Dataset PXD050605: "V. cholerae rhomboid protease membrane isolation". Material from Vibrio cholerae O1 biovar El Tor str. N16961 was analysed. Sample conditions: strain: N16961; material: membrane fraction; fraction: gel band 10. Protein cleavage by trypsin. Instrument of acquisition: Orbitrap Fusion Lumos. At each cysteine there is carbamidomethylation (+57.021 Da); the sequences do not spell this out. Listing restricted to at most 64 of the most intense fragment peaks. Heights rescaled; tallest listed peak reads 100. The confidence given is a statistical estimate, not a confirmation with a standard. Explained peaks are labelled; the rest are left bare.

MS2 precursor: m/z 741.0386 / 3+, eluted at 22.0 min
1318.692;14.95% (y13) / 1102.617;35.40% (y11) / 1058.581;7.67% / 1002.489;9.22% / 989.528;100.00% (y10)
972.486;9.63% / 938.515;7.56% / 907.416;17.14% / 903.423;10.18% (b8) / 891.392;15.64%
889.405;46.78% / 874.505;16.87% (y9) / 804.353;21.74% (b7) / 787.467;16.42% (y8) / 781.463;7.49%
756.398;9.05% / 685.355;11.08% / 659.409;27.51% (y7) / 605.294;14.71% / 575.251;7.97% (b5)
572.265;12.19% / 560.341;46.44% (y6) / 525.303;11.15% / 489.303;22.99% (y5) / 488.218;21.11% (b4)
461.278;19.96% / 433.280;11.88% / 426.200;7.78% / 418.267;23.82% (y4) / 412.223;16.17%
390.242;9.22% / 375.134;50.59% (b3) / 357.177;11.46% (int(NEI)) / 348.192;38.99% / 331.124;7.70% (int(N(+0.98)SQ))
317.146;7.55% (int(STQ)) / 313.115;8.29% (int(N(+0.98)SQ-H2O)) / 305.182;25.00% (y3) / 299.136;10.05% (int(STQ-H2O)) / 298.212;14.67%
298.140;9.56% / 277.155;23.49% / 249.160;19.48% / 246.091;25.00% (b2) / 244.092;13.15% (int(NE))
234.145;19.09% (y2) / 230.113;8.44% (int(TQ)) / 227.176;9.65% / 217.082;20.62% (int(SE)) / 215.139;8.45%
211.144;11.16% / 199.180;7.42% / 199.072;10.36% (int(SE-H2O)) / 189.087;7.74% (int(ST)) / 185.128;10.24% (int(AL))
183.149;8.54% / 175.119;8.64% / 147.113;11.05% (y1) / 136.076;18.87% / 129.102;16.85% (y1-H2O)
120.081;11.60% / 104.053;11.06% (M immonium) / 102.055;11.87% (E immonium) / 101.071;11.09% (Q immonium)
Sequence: MNEISTQVSELN(+0.98)SQVAALASK (99%)
Modified residues: deamidation on N12
Chemical formula: C92H157N25O36S
Monoisotopic mass: 2220.0944 Da
Mass error: -0.2 ppm
Explained intensity: 60%
Bond coverage: 17 of 20
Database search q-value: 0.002
Species: Vibrio cholerae
Precursor neutral mass: 2220.094 Da